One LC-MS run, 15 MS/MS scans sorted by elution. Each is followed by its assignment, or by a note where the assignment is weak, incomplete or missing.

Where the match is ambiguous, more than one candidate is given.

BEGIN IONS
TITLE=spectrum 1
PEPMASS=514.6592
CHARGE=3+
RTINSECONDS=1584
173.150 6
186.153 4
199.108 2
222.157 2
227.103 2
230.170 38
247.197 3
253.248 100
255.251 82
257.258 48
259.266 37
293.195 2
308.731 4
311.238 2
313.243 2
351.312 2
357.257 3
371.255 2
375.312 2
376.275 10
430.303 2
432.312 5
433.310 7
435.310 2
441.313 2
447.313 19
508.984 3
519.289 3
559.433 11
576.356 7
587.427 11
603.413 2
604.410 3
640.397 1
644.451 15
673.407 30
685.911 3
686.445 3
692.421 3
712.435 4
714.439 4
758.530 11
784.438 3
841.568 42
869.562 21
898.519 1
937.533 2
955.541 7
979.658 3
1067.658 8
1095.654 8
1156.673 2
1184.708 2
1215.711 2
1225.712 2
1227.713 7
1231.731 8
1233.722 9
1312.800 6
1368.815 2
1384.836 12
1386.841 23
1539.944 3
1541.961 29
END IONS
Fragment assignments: {"y(1)": 376.275, "y(2)": 447.313, "y(3)": 576.356, "y(4)": 673.407, "y(6)": 898.519, "y(7)": 955.541, "b(1)": 587.427, "b(2)": 644.451, "b(3)²⁺": 371.255, "b(4)": 869.562, "b(6)": 1095.654, "y(5)-NH3": 784.438, "y(7)-H2O": 937.533, "a(1)": 559.433, "a(4)": 841.568, "a(6)": 1067.658, "precursor-NH3³⁺": 508.984, "precursor": 1541.961, "cleaved tag": 230.170}
Candidate peptides:
1) [+229.1629]-K[+229.1629]GPQPEAK[+229.1629]	99%

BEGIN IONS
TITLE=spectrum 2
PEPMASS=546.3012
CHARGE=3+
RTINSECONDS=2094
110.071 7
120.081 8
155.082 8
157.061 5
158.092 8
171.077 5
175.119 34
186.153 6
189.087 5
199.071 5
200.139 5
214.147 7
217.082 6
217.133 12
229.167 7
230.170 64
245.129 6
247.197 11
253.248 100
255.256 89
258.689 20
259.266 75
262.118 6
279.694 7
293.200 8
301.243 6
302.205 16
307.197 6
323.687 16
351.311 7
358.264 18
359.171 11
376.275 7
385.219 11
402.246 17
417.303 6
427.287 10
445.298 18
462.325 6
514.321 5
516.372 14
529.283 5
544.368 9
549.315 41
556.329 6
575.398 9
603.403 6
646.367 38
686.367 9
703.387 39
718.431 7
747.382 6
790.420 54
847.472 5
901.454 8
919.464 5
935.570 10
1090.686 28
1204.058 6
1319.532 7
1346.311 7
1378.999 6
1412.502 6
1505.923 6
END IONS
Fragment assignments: {"y(1)": 175.119, "y(3)": 402.246, "y(4)": 549.315, "y(5)": 646.367, "y(5)²⁺": 323.687, "y(6)": 703.387, "y(7)": 790.420, "y(8)": 919.464, "b(2)": 445.298, "b(3)": 544.368, "b(5)": 718.431, "b(6)": 847.472, "y(1)-NH3": 158.092, "y(3)-NH3": 385.219, "y(6)-NH3": 686.367, "y(8)-H2O": 901.454, "b(2)-H2O": 427.287, "b(2)-H2O²⁺": 214.147, "b(4)-H2O²⁺": 307.197, "a(2)": 417.303, "a(3)": 516.372, "internal-PFN": 359.171, "imm. F": 120.081, "cleaved tag": 230.170}
Candidate peptides:
1) K[+229.1629]SVSSESGPFNLR	65%
2) [+229.1629]-KSVSSESGPFNLR	35%
The fragments leave the site open.

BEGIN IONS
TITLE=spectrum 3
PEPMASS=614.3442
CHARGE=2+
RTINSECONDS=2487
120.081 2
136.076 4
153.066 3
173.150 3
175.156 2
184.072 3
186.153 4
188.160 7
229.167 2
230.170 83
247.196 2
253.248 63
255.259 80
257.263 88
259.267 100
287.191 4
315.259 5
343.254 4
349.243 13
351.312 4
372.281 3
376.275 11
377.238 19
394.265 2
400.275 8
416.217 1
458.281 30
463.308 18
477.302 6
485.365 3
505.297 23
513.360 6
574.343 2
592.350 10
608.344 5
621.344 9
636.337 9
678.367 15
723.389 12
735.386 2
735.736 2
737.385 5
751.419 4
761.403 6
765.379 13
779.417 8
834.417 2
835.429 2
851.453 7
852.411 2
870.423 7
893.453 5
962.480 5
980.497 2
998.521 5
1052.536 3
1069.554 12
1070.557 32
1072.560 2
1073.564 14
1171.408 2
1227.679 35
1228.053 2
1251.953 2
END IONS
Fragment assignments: no ion series assigned
Candidate peptides: unidentified

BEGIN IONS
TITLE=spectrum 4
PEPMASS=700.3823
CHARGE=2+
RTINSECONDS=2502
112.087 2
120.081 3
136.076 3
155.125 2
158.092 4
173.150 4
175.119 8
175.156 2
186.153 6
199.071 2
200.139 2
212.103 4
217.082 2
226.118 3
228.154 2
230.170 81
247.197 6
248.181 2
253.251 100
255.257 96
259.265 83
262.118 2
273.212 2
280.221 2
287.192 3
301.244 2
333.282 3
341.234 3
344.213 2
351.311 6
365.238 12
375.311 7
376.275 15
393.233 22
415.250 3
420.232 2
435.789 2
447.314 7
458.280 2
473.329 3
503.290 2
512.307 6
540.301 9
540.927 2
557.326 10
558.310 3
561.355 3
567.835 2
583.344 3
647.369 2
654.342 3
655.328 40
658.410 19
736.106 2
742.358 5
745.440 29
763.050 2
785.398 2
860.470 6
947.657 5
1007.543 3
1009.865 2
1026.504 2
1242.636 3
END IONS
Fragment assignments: {"y(1)": 376.275, "y(2)": 447.314, "y(3)": 561.355, "y(4)": 658.410, "y(5)": 745.440, "y(6)": 860.470, "y(7)": 1007.543, "b(1)": 393.233, "b(2)": 540.301, "b(3)": 655.328, "b(4)": 742.358, "a(1)": 365.238, "a(2)": 512.307, "imm. F": 120.081, "imm. Y": 136.076, "cleaved tag": 230.170}
Candidate peptides:
1) [+229.1629]-YFN[+0.9840]SPNAK[+229.1629]	99%

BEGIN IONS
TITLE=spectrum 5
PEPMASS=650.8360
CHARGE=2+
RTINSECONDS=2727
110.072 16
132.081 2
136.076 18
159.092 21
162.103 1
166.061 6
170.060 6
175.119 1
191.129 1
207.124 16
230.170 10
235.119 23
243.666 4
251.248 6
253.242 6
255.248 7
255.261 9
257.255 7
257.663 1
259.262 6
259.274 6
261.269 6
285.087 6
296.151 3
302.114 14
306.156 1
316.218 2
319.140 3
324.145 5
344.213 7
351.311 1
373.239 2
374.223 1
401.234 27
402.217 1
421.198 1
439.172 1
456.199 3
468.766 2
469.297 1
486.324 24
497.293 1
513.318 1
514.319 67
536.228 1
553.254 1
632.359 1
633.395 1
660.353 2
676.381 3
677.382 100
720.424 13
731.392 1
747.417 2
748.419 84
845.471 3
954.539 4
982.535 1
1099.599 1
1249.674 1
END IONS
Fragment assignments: {"y(2)": 319.140, "y(3)": 456.199, "y(4)": 553.254, "b(1)": 344.213, "b(2)": 401.234, "b(3)": 514.319, "b(4)": 677.382, "b(5)": 748.419, "b(6)": 845.471, "b(7)": 982.535, "y(2)-NH3": 302.114, "y(3)-NH3": 439.172, "y(4)-NH3": 536.228, "b(3)-NH3": 497.293, "b(4)-NH3": 660.353, "b(5)-NH3": 731.392, "a(1)": 316.218, "a(2)": 373.239, "a(3)": 486.324, "a(5)": 720.424, "a(7)": 954.539, "internal-PH-CO": 207.124, "internal-PH": 235.119, "internal-HW-CO": 296.151, "internal-APH": 306.156, "internal-HW": 324.145, "internal-PHW": 421.198, "imm. H": 110.072, "imm. Y": 136.076, "imm. W": 159.092, "cleaved tag": 230.170}
Candidate peptides:
1) [+229.1629]-NGIYAPHWN	99%
Cleavage: one end was not made by the enzyme

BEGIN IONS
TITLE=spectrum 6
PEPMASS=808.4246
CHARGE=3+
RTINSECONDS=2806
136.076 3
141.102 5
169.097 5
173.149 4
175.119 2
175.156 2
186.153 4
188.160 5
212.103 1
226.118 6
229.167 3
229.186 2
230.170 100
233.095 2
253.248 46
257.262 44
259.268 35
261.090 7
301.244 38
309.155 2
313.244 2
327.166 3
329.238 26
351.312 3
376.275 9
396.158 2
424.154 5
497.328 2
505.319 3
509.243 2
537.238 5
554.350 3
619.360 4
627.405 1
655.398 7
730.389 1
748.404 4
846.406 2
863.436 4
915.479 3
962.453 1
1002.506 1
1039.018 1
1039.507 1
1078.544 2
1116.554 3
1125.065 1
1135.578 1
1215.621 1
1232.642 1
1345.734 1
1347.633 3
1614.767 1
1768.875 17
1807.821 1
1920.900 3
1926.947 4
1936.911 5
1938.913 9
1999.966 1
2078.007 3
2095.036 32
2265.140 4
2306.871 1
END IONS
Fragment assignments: {"y(1)": 376.275, "y(2)": 505.319, "y(3)": 619.360, "y(4)": 748.404, "y(5)": 863.436, "y(8)": 1232.642, "y(9)": 1345.734, "y(12)": 1768.875, "y(14)": 1926.947, "y(16)": 2095.036, "b(1)": 329.238, "b(3)": 497.328, "b(4)": 554.350, "b(5)": 655.398, "b(7)": 915.479, "b(8)": 1078.544, "y(4)-H2O": 730.389, "y(5)-NH3": 846.406, "y(6)-NH3": 1002.506, "y(7)-NH3": 1116.554, "y(8)-NH3": 1215.621, "y(16)-NH3": 2078.007, "y(16)-H2O²⁺": 1039.018, "y(16)-NH3²⁺": 1039.507, "a(1)": 301.244, "a(5)": 627.405, "internal-PAG": 226.118, "internal-PAGT": 327.166, "internal-PM[+31.9898]Y": 424.154, "internal-PM[+31.9898]YL": 537.238, "imm. Y": 136.076, "cleaved tag": 230.170}
Candidate peptides:
1) [+229.1629]-VPAGTPM[+31.9898]YLVNRDENEK[+229.1629]	85%

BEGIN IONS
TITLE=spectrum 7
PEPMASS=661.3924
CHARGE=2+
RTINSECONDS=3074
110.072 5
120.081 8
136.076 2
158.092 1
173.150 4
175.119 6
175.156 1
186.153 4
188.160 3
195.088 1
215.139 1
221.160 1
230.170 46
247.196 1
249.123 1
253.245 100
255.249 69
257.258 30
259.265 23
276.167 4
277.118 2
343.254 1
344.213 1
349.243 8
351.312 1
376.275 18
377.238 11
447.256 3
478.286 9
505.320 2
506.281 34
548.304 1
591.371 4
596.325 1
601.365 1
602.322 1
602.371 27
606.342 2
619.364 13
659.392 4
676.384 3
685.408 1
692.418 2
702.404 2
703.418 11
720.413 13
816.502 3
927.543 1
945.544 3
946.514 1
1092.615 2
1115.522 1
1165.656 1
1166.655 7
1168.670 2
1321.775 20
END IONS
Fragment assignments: {"y(1)": 376.275, "y(2)": 505.320, "y(3)": 602.371, "y(4)": 703.418, "y(5)": 816.502, "y(6)": 945.544, "b(1)": 377.238, "b(2)": 506.281, "b(3)": 619.364, "b(4)": 720.413, "b(6)": 946.514, "y(4)-H2O": 685.408, "y(6)-H2O": 927.543, "b(4)-H2O": 702.404, "a(1)": 349.243, "a(2)": 478.286, "a(3)": 591.371, "a(4)": 692.418, "precursor": 1321.775, "imm. F": 120.081, "cleaved tag": 230.170}
Candidate peptides:
1) [+229.1629]-FEITPEK[+229.1629]	50%
2) [+229.1629]-FELTPEK[+229.1629]	50%
Mass alone cannot separate the I and L versions.

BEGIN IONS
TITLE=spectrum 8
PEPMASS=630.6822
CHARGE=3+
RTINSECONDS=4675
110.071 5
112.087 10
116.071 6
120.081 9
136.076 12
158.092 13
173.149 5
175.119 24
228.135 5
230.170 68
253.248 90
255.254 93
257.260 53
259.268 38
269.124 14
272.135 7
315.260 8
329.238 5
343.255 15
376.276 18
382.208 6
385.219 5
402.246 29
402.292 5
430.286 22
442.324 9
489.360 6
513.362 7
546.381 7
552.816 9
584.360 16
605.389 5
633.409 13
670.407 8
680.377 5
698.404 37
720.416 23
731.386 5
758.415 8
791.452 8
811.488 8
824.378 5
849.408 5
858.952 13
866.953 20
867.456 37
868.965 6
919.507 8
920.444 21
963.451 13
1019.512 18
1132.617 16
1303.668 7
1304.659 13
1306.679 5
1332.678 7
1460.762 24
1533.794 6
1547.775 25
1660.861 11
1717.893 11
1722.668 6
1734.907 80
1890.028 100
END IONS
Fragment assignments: {"y(1)": 175.119, "y(4)": 402.246, "y(7)": 758.415, "y(12)": 1306.679, "y(15)": 1547.775, "b(1)": 343.255, "b(2)": 430.286, "b(4)": 584.360, "b(5)": 698.404, "b(6)": 811.488, "b(9)": 1132.617, "y(1)-NH3": 158.092, "y(3)-NH3": 272.135, "y(4)-NH3": 385.219, "y(9)-NH3": 963.451, "a(1)": 315.260, "a(2)": 402.292, "a(5)": 670.407, "precursor": 1890.028, "internal-IGG": 228.135, "internal-PGN": 269.124, "internal-PGNL": 382.208, "imm. R-NH3": 112.087, "cleaved tag": 230.170}
Candidate peptides:
1) [+229.1629]-LSPGNLVAELNEIGGR with a sodium ion in place of a proton (+21.982 Da); the site is not settled	90%

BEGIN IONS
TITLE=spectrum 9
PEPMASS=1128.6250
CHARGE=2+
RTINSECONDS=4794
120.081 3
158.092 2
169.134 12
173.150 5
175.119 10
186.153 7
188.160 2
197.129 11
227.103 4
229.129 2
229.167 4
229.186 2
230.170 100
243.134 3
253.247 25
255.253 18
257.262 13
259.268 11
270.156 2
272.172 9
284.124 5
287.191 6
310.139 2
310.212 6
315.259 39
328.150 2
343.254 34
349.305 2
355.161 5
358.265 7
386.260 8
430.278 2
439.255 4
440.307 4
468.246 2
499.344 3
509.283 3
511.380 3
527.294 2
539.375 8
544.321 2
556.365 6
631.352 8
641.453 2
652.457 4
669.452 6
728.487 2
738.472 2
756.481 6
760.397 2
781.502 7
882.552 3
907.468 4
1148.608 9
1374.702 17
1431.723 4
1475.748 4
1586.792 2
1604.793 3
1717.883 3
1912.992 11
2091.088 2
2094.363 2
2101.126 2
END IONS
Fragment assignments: no ion series assigned
Candidate peptides: no peptide assigned

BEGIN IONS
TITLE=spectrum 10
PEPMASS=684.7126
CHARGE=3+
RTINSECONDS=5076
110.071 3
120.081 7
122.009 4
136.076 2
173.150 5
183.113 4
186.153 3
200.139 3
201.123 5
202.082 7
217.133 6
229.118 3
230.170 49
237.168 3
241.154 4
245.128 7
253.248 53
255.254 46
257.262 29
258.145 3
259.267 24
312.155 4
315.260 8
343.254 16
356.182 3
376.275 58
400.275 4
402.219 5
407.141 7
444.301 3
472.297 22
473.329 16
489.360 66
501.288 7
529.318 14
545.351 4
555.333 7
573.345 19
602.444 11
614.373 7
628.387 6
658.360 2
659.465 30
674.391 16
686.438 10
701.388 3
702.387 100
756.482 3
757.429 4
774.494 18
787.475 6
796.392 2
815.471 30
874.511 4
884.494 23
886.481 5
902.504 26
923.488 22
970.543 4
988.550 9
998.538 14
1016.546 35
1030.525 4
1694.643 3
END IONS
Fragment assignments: no ion series assigned
Candidate peptides: not identified

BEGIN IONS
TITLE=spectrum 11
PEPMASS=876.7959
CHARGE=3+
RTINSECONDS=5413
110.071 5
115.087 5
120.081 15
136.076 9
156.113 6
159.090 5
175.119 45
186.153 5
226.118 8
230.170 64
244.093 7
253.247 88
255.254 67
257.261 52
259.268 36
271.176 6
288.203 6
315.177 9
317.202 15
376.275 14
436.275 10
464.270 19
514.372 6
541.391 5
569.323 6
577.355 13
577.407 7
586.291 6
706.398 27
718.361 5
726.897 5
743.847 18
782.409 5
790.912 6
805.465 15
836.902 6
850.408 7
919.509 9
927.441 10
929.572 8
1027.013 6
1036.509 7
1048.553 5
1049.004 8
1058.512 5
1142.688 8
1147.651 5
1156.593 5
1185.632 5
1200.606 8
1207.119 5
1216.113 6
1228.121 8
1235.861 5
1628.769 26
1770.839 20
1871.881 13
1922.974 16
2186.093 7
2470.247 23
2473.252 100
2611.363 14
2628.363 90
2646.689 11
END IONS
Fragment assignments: {"y(1)": 175.119, "y(2)": 288.203, "y(4)": 514.372, "y(9)": 929.572, "y(12)": 1142.688, "y(16)²⁺": 790.912, "y(19)": 1922.974, "y(22)²⁺": 1156.593, "b(1)": 317.202, "b(2)": 464.270, "b(3)": 577.355, "b(4)": 706.398, "b(5)": 805.465, "b(6)": 919.509, "b(7)": 1048.553, "b(13)": 1628.769, "b(15)": 1770.839, "b(16)": 1871.881, "y(2)-NH3": 271.176, "y(16)-NH3²⁺": 782.409, "a(2)": 436.275, "precursor": 2628.363, "imm. F": 120.081, "cleaved tag": 230.170}
Candidate peptides:
1) [+229.1629]-SFIEVNEEGTEAAAATAATILLR, carrying a sodium ion in place of a proton (+21.982 Da) at an undetermined site	90%

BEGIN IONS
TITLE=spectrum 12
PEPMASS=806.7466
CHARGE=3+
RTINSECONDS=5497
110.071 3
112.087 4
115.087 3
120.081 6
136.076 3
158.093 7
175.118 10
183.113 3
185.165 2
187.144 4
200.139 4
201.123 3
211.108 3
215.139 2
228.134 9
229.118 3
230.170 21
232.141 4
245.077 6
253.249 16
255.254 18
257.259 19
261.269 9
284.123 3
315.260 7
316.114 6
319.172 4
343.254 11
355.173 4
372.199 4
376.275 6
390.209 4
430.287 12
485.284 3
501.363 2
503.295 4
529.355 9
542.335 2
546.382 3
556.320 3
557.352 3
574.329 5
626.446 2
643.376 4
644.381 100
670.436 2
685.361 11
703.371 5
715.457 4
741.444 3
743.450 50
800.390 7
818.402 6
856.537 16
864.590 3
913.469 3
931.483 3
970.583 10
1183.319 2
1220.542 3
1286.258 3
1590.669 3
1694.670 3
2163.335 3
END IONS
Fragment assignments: no ion series assigned
Candidate peptides: none found

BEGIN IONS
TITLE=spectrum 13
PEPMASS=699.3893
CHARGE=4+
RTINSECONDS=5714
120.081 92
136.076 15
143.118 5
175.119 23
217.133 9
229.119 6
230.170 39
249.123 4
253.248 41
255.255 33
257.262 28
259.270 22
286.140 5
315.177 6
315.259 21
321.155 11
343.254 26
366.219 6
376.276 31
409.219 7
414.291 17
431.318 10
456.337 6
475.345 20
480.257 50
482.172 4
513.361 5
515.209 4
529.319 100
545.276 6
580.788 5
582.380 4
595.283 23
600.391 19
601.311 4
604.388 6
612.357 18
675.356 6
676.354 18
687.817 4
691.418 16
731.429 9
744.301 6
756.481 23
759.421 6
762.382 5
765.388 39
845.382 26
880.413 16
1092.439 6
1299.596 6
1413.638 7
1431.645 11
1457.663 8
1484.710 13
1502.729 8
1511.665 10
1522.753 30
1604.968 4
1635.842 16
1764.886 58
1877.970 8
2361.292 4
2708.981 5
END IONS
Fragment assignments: {"y(1)": 376.276, "y(2)": 475.345, "y(3)": 604.388, "y(4)": 691.418, "b(1)": 343.254, "b(2)": 456.337, "b(3)": 513.361, "b(4)": 600.391, "b(6)": 756.481, "b(13)": 1522.753, "b(14)": 1635.842, "b(15)": 1764.886, "b(16)": 1877.970, "b(4)-H2O": 582.380, "a(1)": 315.259, "internal-GVE": 286.140, "cleaved tag": 230.170}
Candidate peptides:
1) [+229.1629]-ILGSVGVEAEDSNIELLLSEVK[+229.1629], carrying a sodium ion in place of a proton (+21.982 Da) at an undetermined site	90%

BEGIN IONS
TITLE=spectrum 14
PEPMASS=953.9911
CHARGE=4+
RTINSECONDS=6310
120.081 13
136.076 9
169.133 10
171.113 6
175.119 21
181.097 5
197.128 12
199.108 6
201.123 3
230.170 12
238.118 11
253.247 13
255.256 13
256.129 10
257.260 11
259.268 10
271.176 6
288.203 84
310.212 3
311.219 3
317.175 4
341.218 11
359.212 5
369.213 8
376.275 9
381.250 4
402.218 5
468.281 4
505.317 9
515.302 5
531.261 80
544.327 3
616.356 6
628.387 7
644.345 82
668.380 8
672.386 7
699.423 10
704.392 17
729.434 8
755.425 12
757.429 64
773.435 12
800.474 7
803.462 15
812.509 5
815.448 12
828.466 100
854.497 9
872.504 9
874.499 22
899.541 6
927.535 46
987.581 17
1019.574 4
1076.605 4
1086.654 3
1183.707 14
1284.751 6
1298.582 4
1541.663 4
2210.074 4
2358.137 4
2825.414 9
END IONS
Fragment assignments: {"y(1)": 175.119, "y(2)": 288.203, "b(2)": 402.218, "b(3)": 515.302, "b(4)": 644.345, "b(5)": 757.429, "y(2)-NH3": 271.176, "a(5)": 729.434, "internal-QVL": 341.218, "imm. F": 120.081, "cleaved tag": 230.170}
Candidate peptides:
1) [+229.1629]-GDLELVTQAQFQAQDQVLFVSHETQQQHSLR as its M+3 isotope	25%

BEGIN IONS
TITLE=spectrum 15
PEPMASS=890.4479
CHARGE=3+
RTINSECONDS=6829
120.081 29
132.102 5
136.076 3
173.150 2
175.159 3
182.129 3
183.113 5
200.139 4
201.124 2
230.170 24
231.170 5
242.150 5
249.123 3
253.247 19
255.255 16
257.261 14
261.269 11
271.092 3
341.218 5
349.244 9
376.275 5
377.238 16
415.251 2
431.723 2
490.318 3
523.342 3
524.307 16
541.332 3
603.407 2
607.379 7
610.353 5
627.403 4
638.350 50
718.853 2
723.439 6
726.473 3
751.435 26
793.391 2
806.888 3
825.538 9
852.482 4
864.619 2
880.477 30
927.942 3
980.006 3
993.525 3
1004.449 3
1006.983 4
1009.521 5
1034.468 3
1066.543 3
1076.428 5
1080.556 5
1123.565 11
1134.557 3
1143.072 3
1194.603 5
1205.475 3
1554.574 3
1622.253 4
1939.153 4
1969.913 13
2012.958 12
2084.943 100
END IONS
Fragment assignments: {"y(1)": 132.102, "y(2)": 231.170, "y(9)": 993.525, "y(10)": 1080.556, "b(1)": 377.238, "b(2)": 524.307, "b(3)": 638.350, "b(4)": 751.435, "b(5)": 880.477, "b(6)": 1009.521, "b(7)": 1066.543, "b(8)": 1123.565, "b(9)": 1194.603, "b(16)": 1969.913, "b(17)": 2084.943, "y(3)-H2O": 341.218, "a(1)": 349.244, "a(3)": 610.353, "a(4)": 723.439, "a(5)": 852.482, "internal-LQ": 242.150, "internal-FT": 249.123, "imm. F": 120.081, "cleaved tag": 230.170}
Candidate peptides:
1) [+229.1629]-FFNLEEGGAFTFSGVDDILQVL with a sodium ion in place of a proton (+21.982 Da); the site is not settled	90%

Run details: The analysed material came from Lathyrus oleraceus subsp. oleraceus. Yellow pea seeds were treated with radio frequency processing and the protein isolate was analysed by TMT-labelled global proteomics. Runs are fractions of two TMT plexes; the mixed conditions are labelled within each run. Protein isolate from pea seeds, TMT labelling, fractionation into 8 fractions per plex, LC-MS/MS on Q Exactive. Proteolytic enzyme: trypsin. Spectrometer: Q Exactive.